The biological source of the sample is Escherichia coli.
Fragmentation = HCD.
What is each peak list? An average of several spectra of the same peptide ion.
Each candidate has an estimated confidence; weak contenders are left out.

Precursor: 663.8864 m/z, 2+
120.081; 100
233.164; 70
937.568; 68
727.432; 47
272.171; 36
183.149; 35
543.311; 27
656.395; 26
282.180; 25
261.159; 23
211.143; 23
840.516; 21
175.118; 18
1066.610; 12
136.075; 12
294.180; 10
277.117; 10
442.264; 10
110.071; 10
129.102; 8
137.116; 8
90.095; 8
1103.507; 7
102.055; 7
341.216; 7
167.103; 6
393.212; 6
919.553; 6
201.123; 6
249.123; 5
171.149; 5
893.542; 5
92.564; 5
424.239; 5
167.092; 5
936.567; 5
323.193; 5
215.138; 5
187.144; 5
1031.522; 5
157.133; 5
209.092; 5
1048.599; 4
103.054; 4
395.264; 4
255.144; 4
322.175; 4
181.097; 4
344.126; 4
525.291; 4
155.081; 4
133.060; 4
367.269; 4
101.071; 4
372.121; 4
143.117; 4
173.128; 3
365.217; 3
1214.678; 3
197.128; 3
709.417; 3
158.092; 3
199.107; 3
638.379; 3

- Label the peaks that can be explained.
  120.081: Imm-F | 233.164: a2 | 937.568: y9 | 727.432: y7 | 183.149: int(PL-28) | 543.311: y5 | 656.395: y6 | 282.180: int(PLA) | 261.159: b2 | 211.143: int(PL) | 840.516: y8 | 1066.610: y10 | 277.117: int(FE) | 442.264: y4 | 102.055: Imm-E | 341.216: y3 | 919.553: y9-18 | 249.123: int(FE-28) | 215.138: int(LT) | 187.144: int(LT-28) | 1048.599: y10-18 | 395.264: int(PLAL) | 197.128: int(LT-18) | 709.417: y7-18 | 638.379: y6-18

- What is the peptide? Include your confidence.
  IFEPLALTTGVR[+10.0083]
Estimated probability: 0.99